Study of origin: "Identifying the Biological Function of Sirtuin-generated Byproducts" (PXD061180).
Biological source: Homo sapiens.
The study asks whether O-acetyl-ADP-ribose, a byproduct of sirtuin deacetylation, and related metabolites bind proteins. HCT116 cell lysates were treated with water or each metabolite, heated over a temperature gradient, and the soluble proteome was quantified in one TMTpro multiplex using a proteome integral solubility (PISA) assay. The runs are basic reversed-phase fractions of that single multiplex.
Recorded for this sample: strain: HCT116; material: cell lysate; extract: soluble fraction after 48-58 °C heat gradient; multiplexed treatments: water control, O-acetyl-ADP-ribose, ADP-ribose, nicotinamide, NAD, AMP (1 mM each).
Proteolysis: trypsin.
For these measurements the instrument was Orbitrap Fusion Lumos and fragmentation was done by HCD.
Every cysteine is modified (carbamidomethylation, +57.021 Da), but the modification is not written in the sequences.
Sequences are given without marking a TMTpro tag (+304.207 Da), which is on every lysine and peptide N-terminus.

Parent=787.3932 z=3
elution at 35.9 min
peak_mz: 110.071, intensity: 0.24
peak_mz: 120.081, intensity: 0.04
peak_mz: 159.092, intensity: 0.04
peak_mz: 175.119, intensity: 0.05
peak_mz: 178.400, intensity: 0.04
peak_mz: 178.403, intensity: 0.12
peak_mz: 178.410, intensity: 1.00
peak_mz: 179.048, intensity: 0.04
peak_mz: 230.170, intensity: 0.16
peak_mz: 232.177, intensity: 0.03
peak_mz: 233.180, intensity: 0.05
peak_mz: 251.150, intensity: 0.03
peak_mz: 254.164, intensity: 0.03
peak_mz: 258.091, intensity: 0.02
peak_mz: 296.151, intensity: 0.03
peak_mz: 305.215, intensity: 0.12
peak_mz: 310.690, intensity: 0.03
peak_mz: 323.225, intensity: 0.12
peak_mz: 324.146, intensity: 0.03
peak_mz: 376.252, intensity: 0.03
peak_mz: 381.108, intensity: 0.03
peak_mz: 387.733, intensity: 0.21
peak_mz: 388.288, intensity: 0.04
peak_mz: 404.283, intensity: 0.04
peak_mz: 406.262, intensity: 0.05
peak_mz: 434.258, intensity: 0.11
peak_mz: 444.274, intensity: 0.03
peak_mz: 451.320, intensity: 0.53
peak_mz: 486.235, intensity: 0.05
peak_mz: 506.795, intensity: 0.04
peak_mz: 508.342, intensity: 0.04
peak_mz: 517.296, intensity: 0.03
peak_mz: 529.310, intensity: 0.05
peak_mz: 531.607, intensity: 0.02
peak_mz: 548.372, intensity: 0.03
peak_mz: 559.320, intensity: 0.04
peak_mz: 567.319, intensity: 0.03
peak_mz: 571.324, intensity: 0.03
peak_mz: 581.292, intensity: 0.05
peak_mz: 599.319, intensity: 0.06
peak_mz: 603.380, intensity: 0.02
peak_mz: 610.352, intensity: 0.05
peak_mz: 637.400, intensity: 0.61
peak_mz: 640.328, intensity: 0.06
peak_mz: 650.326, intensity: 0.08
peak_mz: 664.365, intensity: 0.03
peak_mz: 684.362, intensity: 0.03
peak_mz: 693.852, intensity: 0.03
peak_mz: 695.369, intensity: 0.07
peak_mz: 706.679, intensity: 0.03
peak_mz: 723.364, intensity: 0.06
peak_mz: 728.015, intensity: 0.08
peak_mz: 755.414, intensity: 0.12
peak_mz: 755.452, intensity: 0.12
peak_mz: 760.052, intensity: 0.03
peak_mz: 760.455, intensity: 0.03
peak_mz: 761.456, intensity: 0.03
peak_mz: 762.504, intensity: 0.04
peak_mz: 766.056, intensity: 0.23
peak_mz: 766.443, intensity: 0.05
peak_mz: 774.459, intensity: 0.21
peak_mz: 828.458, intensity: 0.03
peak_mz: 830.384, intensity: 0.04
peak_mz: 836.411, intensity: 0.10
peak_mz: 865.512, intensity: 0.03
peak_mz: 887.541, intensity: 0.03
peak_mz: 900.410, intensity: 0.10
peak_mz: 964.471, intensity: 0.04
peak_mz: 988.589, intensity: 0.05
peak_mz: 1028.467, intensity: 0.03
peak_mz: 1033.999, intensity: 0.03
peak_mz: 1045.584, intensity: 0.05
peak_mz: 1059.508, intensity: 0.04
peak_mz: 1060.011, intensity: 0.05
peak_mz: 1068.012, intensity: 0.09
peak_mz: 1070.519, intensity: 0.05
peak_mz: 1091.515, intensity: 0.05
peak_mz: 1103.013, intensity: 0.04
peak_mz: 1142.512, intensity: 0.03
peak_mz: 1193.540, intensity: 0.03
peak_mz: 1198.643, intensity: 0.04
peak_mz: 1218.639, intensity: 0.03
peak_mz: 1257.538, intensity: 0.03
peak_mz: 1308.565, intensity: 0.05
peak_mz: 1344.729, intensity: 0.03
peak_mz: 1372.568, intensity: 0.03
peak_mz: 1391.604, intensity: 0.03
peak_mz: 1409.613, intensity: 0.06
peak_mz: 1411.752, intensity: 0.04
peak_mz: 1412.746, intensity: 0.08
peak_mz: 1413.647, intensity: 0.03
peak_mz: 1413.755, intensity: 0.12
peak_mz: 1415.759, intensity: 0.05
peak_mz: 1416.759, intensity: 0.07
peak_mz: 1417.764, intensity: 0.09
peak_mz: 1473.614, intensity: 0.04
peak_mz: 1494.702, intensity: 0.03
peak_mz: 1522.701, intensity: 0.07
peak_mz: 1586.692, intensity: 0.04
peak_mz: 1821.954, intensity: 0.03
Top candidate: EM(+15.99)FGDQNDDTLHWK, 90%
Elemental formula: C91[13C]14H156N22[15N]4O33S | Mass error: +7.5 ppm | Bond coverage: 11 of 13 | From protein: Interleukin-13 receptor subunit alpha-1 (IL13RA1, P78552) | Location: 387-400 | Organism: Homo sapiens | Order taken from the database: F3-D5
Peaks accounted for: 110.071 (imm(H)), 120.081 (imm(F)), 159.092 (imm(W)), 305.215 (whole tag), 310.690 (y2-NH3^2), 387.733 (y3^2), 406.262 (a1), 434.258 (b1), 444.274 (y4^2), 451.320 (y1), 517.296 (b2-CH4SO), 581.292 (b2), 637.400 (y2), 664.365 (b3-CH4SO), 766.056 (precursor-CH4SO^3), 774.459 (y3), 836.411 (b5-CH4SO), 887.541 (y4), 900.410 (b5), 964.471 (b6-CH4SO), 988.589 (y5), 1028.467 (b6), 1142.512 (b7), 1193.540 (b8-CH4SO), 1218.639 (y7), 1257.538 (b8), 1308.565 (b9-CH4SO), 1372.568 (b9), 1409.613 (b10-CH4SO), 1473.614 (b10), 1522.701 (b11-CH4SO), 1586.692 (b11)